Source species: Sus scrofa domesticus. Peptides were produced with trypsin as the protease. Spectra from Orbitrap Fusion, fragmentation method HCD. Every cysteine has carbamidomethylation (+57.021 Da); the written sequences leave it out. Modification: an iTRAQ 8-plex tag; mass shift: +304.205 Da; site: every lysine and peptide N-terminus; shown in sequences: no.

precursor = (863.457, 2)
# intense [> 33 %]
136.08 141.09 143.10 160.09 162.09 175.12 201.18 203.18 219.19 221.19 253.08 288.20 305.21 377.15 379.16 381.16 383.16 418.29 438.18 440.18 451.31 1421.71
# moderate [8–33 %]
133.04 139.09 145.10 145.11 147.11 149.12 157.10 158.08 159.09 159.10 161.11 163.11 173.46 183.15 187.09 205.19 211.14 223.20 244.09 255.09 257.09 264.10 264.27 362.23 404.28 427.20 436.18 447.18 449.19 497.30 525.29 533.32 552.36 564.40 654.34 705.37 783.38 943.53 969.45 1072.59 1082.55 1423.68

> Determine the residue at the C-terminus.
Arginine, R.

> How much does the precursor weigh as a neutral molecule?
The m/z less the proton mass (1.00728), all multiplied by 2, is 1724.899 Da.

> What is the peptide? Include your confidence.
GYEEWLLNEIR
ID confidence: 99%

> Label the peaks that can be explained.
175.12  y1
288.20  y2
943.53  y7
1072.59  y8
362.23  b1
525.29  b2
654.34  b3
783.38  b4
969.45  b5
1082.55  b6
1421.71  b9-NH3
497.30  a2
136.08  Y immonium
159.09  W immonium